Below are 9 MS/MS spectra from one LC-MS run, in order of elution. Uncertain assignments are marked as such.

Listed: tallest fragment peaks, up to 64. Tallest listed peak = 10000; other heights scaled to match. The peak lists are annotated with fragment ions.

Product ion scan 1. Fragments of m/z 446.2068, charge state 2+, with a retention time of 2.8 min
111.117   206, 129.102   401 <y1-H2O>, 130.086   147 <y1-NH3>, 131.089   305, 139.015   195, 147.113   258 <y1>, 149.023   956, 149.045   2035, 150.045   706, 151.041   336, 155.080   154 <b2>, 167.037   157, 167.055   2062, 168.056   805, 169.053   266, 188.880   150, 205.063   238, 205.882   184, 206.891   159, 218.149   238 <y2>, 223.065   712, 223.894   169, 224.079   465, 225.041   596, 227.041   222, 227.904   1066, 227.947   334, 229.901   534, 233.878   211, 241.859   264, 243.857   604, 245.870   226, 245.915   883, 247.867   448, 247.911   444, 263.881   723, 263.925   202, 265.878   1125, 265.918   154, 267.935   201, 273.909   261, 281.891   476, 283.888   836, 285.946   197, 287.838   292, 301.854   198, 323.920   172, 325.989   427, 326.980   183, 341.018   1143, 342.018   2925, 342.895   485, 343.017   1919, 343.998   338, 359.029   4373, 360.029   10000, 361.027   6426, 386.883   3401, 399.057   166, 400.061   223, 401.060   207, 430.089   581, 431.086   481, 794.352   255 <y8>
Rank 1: PGSETSDAK, probability 0.40

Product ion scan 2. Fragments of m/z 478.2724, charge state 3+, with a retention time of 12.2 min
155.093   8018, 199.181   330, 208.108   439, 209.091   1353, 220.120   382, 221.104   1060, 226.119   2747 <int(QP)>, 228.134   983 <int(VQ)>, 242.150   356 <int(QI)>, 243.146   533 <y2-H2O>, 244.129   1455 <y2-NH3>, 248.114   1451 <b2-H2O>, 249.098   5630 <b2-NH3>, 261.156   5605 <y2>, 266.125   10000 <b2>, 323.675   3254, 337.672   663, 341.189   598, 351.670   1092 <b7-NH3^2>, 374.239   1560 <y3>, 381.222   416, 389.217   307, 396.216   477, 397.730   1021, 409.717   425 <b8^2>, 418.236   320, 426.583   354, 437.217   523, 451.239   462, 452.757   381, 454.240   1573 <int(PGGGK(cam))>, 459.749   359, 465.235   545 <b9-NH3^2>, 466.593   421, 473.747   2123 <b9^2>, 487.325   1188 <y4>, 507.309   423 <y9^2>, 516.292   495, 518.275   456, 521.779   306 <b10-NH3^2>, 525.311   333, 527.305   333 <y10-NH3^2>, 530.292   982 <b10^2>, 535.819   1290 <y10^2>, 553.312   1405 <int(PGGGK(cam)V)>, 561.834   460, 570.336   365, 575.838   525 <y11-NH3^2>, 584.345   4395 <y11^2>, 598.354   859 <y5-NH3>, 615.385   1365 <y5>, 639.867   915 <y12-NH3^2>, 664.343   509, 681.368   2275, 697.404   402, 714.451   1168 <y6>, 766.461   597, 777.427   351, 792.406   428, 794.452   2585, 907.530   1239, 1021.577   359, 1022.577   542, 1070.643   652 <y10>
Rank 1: HQPGGGK(cam)VQIINK, probability 0.70

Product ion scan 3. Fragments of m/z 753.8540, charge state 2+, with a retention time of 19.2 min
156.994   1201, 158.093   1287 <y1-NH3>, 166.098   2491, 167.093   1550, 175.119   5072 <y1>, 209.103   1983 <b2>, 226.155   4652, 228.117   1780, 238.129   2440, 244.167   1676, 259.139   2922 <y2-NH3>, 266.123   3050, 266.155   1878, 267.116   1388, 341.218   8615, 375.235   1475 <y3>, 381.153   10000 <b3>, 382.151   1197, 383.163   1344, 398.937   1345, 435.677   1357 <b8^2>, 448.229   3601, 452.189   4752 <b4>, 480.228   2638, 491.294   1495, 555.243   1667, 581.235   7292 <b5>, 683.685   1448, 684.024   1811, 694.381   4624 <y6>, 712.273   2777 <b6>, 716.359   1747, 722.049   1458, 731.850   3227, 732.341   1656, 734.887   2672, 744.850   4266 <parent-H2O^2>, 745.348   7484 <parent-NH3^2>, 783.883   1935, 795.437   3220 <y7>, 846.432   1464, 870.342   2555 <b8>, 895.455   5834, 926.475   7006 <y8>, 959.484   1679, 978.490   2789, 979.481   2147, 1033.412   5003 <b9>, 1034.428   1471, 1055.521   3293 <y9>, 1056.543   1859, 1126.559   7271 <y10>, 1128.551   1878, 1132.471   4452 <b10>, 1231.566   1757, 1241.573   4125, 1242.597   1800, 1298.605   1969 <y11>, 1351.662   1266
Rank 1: HAD(cam)AEMTGYVVTR, probability 0.50; else (cam)-HADAEMTGYVVTR, probability 0.15; else H(cam)ADAEMTGYVVTR, probability 0.10
The doubt is over which residue is modified.

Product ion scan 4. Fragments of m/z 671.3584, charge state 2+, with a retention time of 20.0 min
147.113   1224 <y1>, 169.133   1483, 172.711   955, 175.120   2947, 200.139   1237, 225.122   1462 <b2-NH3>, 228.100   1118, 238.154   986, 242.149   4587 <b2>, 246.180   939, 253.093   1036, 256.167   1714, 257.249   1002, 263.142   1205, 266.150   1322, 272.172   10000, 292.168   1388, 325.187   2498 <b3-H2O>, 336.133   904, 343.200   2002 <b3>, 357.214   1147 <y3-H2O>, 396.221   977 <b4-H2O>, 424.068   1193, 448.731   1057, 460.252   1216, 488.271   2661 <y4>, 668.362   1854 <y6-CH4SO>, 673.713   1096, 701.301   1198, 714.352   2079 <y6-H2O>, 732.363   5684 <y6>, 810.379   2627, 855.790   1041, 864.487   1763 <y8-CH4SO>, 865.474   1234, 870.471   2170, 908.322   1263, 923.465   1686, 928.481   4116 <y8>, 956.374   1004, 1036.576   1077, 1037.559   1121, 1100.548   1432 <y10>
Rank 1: LQTAPVPM(ox)P(ox)DLK, probability 0.65; else LQTAPVP(ox)MP(ox)DLK, probability 0.05
The doubt is over which residue is modified.

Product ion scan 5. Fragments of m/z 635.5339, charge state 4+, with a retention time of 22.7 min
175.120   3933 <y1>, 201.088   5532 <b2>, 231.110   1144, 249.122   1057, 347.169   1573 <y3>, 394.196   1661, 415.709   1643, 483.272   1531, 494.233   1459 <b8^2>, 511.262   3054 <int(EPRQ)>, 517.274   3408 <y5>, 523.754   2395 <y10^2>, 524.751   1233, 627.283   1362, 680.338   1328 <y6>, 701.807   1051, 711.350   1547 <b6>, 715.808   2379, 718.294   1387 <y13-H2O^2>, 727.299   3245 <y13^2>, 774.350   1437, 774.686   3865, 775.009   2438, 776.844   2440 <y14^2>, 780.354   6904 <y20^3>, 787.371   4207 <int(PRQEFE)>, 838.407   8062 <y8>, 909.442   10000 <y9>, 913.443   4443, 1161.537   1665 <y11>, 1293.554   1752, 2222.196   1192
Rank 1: AEPRQEFEVM(diox)EDHAGTYGLGDR, probability 0.85
Theoretical neutral mass: 2538.1081 Da; Cleavages seen: 12 of 21; Residues whose order the peaks leave open: A1-E2, P3-E6, F7-E8, M10-E11, G15-T16, G18-L19, G20-D21

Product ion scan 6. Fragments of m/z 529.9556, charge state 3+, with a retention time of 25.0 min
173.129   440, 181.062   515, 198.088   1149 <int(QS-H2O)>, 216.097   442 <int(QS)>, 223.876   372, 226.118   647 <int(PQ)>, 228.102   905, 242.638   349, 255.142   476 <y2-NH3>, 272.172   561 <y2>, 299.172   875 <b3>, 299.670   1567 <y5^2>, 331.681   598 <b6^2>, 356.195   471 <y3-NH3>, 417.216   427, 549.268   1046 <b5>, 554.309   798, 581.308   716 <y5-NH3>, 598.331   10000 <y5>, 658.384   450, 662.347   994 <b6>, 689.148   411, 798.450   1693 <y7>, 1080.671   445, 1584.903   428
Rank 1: (fo)-AAKSYIQSLPQTPR, probability 0.20; else AAK(fo)SYIQSLPQTPR, probability 0.15
The doubt is over which residue is modified.

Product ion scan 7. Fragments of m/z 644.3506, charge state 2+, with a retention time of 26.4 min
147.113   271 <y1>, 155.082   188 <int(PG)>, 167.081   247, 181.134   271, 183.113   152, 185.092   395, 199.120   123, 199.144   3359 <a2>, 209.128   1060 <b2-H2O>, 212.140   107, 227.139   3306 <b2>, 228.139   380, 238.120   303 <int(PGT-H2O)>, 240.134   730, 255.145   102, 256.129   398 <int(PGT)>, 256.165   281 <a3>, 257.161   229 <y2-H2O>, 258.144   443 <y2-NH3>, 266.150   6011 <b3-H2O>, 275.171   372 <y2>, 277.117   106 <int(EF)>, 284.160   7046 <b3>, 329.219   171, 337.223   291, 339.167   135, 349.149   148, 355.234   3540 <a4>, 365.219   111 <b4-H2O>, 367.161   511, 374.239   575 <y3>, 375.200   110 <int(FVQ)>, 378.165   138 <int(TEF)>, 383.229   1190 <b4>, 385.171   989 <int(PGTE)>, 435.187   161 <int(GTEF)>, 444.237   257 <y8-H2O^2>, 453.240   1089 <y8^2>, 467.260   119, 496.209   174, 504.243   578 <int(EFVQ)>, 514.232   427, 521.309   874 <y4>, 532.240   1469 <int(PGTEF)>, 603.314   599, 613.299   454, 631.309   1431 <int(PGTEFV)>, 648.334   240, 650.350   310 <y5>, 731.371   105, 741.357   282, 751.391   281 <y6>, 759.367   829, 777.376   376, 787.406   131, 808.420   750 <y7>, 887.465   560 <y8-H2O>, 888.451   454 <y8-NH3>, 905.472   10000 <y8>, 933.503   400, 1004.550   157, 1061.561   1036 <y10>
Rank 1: (+26)-VTGVPGTEFVQK, probability 0.85
Theoretical neutral mass: 1286.6871 Da; Cleavages seen: 10 of 11; Residues whose order the peaks leave open: V1-T2

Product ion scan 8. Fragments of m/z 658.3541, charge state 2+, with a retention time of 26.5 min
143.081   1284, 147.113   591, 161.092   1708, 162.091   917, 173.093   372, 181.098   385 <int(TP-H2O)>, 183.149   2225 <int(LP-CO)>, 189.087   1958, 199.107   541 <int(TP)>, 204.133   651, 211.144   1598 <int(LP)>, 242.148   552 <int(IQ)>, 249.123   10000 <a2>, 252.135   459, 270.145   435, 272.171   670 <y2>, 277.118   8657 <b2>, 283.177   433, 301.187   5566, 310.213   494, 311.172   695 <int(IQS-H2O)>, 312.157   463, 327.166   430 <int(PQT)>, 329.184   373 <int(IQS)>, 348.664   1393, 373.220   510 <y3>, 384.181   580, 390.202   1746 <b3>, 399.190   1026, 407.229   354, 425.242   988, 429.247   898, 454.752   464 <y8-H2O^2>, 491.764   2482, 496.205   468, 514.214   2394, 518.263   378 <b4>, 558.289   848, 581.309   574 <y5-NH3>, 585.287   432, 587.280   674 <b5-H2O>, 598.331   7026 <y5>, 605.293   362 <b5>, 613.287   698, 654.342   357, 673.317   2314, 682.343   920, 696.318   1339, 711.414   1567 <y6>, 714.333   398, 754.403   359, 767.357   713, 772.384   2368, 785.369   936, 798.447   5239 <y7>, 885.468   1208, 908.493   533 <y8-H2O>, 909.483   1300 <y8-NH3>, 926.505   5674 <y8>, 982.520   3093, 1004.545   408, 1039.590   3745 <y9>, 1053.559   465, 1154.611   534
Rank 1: (+26)-SYIQSLPQTPR, probability 0.75

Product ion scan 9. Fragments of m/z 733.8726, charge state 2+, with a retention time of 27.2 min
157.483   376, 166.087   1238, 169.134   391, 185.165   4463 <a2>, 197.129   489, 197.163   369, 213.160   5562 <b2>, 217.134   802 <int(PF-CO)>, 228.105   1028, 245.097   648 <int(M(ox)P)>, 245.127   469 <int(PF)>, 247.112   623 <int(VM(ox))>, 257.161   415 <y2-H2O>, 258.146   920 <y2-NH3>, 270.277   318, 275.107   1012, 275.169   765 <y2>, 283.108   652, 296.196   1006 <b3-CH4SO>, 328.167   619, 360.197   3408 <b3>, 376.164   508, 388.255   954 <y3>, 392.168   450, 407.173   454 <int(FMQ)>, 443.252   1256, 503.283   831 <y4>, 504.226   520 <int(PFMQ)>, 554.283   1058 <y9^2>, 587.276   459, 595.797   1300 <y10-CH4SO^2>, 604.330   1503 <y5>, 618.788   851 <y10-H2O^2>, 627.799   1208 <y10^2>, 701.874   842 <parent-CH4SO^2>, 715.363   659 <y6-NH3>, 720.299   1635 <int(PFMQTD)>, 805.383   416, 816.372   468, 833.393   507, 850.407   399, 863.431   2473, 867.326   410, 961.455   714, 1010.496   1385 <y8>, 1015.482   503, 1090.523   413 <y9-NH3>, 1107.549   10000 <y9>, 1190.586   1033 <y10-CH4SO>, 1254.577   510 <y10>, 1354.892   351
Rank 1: LVM(ox)PFMQTDLQK, probability 0.99
Theoretical neutral mass: 1465.7309 Da; Cleavages seen: 7 of 11; Peptide ends: one end was not made by the enzyme; Residues whose order the peaks leave open: L1-V2, F5-Q7, Q11-K12

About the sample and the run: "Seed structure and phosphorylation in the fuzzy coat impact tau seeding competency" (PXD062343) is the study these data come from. Sample source (organism): Homo sapiens. Sample details: treatment: SAPK4 (MAPK13) kinase. The peptides result from digestion with trypsin. Acquired on Orbitrap Exploris 480 with HCD.